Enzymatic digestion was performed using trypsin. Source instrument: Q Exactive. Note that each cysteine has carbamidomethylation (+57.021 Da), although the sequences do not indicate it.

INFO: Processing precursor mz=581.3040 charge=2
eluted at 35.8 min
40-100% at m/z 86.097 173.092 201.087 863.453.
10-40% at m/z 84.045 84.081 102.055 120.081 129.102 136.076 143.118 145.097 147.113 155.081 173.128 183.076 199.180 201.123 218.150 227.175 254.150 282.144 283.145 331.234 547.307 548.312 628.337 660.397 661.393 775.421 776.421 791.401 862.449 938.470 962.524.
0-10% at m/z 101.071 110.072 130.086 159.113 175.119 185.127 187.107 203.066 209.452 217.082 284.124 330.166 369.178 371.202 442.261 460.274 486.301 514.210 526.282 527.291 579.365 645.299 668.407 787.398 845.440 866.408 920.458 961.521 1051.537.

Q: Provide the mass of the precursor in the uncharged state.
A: Using (m/z − 1.00728) × 2, the mass is 1160.593 Da.

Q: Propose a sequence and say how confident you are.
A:
1) EAVSDLSELAK | 99%

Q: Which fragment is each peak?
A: 86.097 [imm(L/I)] | 201.087 [b2] | 173.092 [a2] | 862.449 [y8] | 183.076 [b2-H2O] | 547.307 [y5] | 147.113 [y1] | 660.397 [y6] | 218.150 [y2] | 282.144 [b3-H2O] | 331.234 [y3] | 129.102 [y1-H2O] | 775.421 [y7] | 201.123 [y2-NH3] | 84.081 [imm(K-NH3)] | 84.045 [imm(E-H2O)] | 102.055 [a1] | 187.107 [int(VS)] | 130.086 [y1-NH3] | 330.166 [int(LSE)] | 159.113 [int(VS-CO)] | 460.274 [y4] | 217.082 [int(SE)] | 961.521 [y9] | 369.178 [b4-H2O] | 185.127 [int(LA)] | 442.261 [y4-H2O] | 203.066 [int(SD)]

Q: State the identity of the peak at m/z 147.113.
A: m/z 147.113 = y1; the last residue (K), charge 1+.

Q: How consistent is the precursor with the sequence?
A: Error in ppm: +0.8 (calculated m/z 581.3035).